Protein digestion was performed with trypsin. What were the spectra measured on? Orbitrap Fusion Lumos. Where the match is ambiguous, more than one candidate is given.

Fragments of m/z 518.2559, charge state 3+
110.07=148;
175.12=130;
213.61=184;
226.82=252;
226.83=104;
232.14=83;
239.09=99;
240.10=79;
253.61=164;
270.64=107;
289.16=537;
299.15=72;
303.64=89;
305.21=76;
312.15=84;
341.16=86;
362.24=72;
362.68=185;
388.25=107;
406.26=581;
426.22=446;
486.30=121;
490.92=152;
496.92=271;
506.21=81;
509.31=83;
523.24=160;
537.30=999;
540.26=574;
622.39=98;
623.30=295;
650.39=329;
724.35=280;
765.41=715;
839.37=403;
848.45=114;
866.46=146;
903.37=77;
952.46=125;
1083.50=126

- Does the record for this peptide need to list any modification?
  Yes, it is modified: a TMTpro tag on the N-terminus and oxidation on M6.

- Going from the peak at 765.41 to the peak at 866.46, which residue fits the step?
  The spacing comes out at 101.05. That corresponds to threonine (T), residue mass 101.05.

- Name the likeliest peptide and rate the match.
  (+304.21)-TMLDTM(+15.99)NHGGR
Est. probability: 0.99

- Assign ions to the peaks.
  175.12	y1
232.14	y2
289.16	y3
426.22	y4
213.61	y4^2+
540.26	y5
270.64	y5^2+
903.37	y8
406.26	b1
537.30	b2
650.39	b3
765.41	b4
866.46	b5
523.24	y5-NH3
623.30	y6-CH4SO
724.35	y7-CH4SO
839.37	y8-CH4SO
952.46	y9-CH4SO
1083.50	y10-CH4SO
848.45	b5-H2O
509.31	a2
622.39	a3
496.92	p-CH4SO^3+
110.07	Imm-H
305.21	tag ion

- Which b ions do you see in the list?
  b1, b2, b3, b4 and b5.

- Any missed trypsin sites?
  None present.

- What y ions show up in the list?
  y1, y2, y3, y4, y5 and y8.

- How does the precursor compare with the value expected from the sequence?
  Since the calculated m/z is 518.2559, the error works out to 0.0 ppm.